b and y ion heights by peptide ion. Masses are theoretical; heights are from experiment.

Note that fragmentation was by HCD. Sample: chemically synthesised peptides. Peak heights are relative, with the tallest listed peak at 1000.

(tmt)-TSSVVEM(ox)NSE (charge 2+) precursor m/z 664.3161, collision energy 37
BEGIN PEAKS
148.0604=70 y1
235.0925=160 y2
331.2179=50 b1
418.2499=60 b2
496.1708=20 y4
505.2820=290 b3
604.3503=1000 b4
703.4188=800 b5
832.4614=680 b6
979.4968=100 b7
1093.5397=20 b8
END PEAKS

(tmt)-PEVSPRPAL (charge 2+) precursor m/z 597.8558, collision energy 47
BEGIN PEAKS
132.1019=40 y1
203.1390=80 y2
300.1918=710 y3
448.2636=150 b6(2+)
456.2656=1000 b2
553.3456=270 y5
555.3340=590 b3
640.3777=140 y6
642.3660=660 b4
739.4461=280 y7
868.4887=30 y8
END PEAKS

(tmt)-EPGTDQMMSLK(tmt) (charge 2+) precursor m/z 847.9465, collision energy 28
BEGIN PEAKS
359.2128=1000 b1
376.2757=230 y1
456.2656=20 b2
489.3598=70 y2
513.2870=20 b3
576.3918=130 y3
614.3347=30 b4
668.8438=700 y10(2+)
707.4323=110 y4
729.3616=290 b5
838.4728=90 y5
857.4202=40 b6
966.5314=240 y6
988.4607=40 b7
1081.5583=30 y7
1119.5012=40 b8
1206.5332=40 b9
1239.6274=30 y9
1319.6173=40 b10
1336.6802=570 y10
END PEAKS

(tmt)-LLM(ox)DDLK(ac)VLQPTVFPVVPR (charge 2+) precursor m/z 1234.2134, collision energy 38
BEGIN PEAKS
175.1190=80 y1
272.1717=410 y2
343.2543=1000 b1
371.2401=100 y3
456.3383=570 b2
567.3613=500 y5
603.3737=40 b3
714.4297=250 y6
718.4007=100 b4
813.4981=70 y7
833.4276=200 b5
914.5458=50 y8
946.5117=80 b6
1011.5986=670 y9
1116.6172=140 b7
1139.6571=250 y10
1215.6857=90 b8
1252.7412=290 y11
1328.7697=40 b9
1351.8097=180 y12
1456.8282=50 b10
1521.9152=110 y13
1634.9993=140 y14
END PEAKS

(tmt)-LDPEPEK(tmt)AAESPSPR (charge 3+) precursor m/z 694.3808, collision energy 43
BEGIN PEAKS
175.1190=170 y1
272.1717=130 y2
343.2543=250 b1
359.2037=20 y3
456.2565=110 y4
458.2812=1000 b2
543.2885=260 y5
555.3340=40 b3
586.3353=50 y9(2+)
634.3685=30 b7(2+)
669.8871=40 b8(2+)
672.3311=20 y6
684.3766=140 b4
699.3829=230 y11(2+)
705.4056=20 b9(2+)
743.3682=50 y7
763.9042=10 y12(2+)
769.9269=50 b10(2+)
812.4306=190 y13(2+)
813.4430=70 b11(2+)
814.4053=60 y8
910.4719=20 b6
1171.6632=10 y9
1397.7587=20 y11
END PEAKS

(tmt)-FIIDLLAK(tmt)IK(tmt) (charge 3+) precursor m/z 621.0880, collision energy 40
BEGIN PEAKS
376.2757=1000 y1
377.2386=810 b1
459.3311=280 y4(2+)
489.3598=450 y2
490.3227=500 b2
572.4151=600 y6(2+)
603.4067=170 b3
686.4706=180 y8(2+)
686.9520=420 b8(2+)
718.4337=850 b4
743.0126=220 y9(2+)
831.5178=340 b5
846.6177=160 y3
917.6548=280 y4
944.6018=210 b6
1015.6389=190 b7
1030.7389=160 y5
1143.8229=110 y6
END PEAKS

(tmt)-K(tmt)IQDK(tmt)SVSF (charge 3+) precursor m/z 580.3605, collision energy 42
BEGIN PEAKS
166.0863=190 y1
253.1183=190 y2
294.2177=430 b1(2+)
350.7597=210 b2(2+)
414.7890=210 b3(2+)
472.3025=1000 b4(2+)
587.4281=250 b1
650.9315=150 b5(2+)
694.4474=140 b6(2+)
796.4766=300 y5
911.5035=70 y6
943.5977=150 b4
1039.5621=90 y7
1152.6462=100 y8
END PEAKS

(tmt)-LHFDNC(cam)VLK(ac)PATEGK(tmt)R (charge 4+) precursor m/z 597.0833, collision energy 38
BEGIN PEAKS
175.1190=90 y1
240.6602=90 b2(2+)
295.2028=80 y3(2+)
314.1944=40 b3(2+)
329.8643=10 y7(3+)
343.2543=170 b1
371.7079=360 b4(2+)
386.5662=10 y8(3+)
410.2479=20 y5(2+)
428.7294=300 b5(2+)
445.7665=50 y6(2+)
480.3132=410 b2
494.2929=1000 y7(2+)
508.7447=220 b6(2+)
558.2789=20 b7(2+)
579.3456=440 y8(2+)
589.3983=40 y3
627.3816=90 b3
635.8876=530 y9(2+)
685.4219=200 y10(2+)
742.4086=80 b4
765.4372=60 y11(2+)
819.4886=30 y5
822.4587=40 y12(2+)
856.4515=80 b5
879.9721=20 y13(2+)
890.5257=10 y6
987.5784=260 y7
1016.4821=20 b6
1157.6840=20 y8
1228.6346=20 b8
END PEAKS

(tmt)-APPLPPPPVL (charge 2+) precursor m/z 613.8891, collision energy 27
BEGIN PEAKS
301.2073=70 b1
328.2231=20 y3
398.2601=20 b2
425.2758=230 y4
522.3286=210 y5
608.3969=1000 b4
619.3813=540 y6
705.4497=120 b5
802.5024=10 b6
END PEAKS

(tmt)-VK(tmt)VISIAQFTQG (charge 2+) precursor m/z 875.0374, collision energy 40
BEGIN PEAKS
204.0979=139 y2
305.1456=77 y3
329.2386=139 b1
549.8862=815 b6(2+)
585.4047=1000 b7(2+)
649.4340=723 b8(2+)
686.4965=431 b2
722.9683=46 b9(2+)
785.5649=338 b3
898.6490=323 b4
985.6810=415 b5
1098.7651=169 b6
1169.8022=262 b7
1297.8608=108 b8
END PEAKS

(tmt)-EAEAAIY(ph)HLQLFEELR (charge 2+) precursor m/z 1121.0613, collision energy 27
BEGIN PEAKS
175.1190=380 y1
288.2030=650 y2
359.2128=550 b1
417.2456=320 y3
430.2499=340 b2
546.2882=280 y4
559.2925=1000 b3
630.3297=910 b4
654.3154=230 b9(2+)
693.3566=360 y5
701.3668=830 b5
806.4407=340 y6
814.4508=740 b6
906.4400=130 y14(2+)
934.4993=760 y7
941.9586=300 y15(2+)
1047.5834=310 y8
1057.4805=410 b7
1184.6422=420 y9
1194.5394=220 b8
1307.6234=290 b9
1427.6719=340 y10
1435.6820=170 b10
1540.7560=350 y11
1548.7661=230 b11
1611.7931=320 y12
1682.8302=370 y13
1695.8345=140 b12
1953.9197=110 b14
END PEAKS